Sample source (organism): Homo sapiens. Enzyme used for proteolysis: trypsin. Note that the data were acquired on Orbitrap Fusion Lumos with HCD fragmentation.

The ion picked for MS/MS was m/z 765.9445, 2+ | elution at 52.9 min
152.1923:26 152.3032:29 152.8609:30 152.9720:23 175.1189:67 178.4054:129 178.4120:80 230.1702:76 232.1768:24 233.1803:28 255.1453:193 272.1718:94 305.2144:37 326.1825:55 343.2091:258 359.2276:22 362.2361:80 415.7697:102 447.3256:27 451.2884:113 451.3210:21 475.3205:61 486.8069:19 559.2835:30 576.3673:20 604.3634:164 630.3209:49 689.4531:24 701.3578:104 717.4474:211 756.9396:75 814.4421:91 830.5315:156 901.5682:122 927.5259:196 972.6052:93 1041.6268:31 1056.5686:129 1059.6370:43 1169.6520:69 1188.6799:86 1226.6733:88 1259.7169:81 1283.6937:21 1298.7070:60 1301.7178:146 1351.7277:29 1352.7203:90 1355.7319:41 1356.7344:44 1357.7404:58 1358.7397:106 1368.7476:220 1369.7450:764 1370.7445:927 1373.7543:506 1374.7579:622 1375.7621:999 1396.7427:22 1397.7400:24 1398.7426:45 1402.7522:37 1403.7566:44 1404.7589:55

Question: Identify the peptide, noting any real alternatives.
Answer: [TMTpro]-GLELLAASEAPR [high]

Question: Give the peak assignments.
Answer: {"175.1189": "y1", "255.1453": "y2-NH3", "272.1718": "y2", "305.2144": "whole tag", "326.1825": "y3-NH3", "343.2091": "y3", "362.2361": "b1", "447.3256": "a2", "475.3205": "b2", "559.2835": "y5", "576.3673": "a3", "604.3634": "b3", "630.3209": "y6", "689.4531": "a4", "701.3578": "y7", "717.4474": "b4", "756.9396": "prec-H2O++", "814.4421": "y8", "830.5315": "b5", "901.5682": "b6", "927.5259": "y9", "972.6052": "b7", "1041.6268": "b8-H2O", "1056.5686": "y10", "1059.6370": "b8", "1169.6520": "y11", "1188.6799": "b9", "1259.7169": "b10"}